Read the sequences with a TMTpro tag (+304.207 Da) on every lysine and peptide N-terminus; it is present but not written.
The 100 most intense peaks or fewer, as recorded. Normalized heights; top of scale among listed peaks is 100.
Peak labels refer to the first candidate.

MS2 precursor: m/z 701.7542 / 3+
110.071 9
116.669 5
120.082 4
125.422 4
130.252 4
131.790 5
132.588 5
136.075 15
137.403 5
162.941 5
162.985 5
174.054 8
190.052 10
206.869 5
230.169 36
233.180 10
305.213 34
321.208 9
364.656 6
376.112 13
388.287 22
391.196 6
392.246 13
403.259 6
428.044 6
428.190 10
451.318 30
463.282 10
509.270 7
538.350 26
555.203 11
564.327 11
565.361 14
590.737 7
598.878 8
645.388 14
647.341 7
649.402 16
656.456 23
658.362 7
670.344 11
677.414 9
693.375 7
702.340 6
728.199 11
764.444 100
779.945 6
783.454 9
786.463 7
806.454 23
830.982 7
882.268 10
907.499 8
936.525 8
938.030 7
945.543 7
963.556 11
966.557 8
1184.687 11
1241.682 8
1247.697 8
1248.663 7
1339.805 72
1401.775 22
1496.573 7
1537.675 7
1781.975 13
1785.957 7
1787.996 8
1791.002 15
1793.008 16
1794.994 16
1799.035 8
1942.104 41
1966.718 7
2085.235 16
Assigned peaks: y1 +K 451.318 | y2 +S 538.350 | y4 +PE 764.444 | y5 2+ +K 598.878 | y6 2+ +T 649.402 | b1 +S 392.246 | b2 +A 463.282 | b3 +T 564.327 | b4 +L 677.414 | b5 +E 806.454 | b6 +T 907.499 | b7 +K 1339.805 | b9 2+ +PE 783.454 | intact tag 305.213
Peptide: SATLETKPESK [99%]
PTMs: only the fixed ones
Molecular formula: C74[13C]21H162N16[15N]6O29
Calculated mass: 2102.2405 Da
Matched intensity: 37%
Protein match: Interferon gamma receptor 1 (Ifngr1, P15261)
Residues: 300-310
Species: Mus musculus
Precursor neutral mass: 2102.241 Da
Order not shown by the fragments: P8-E9

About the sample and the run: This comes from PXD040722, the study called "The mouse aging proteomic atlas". The biological material was derived from Mus musculus. Sample details: strain: C57BL/6J; genotype: wild type; mixed in run: ages 6, 15, 24 and 30 months. Digestion: trypsin. Instrument | Orbitrap Fusion Lumos.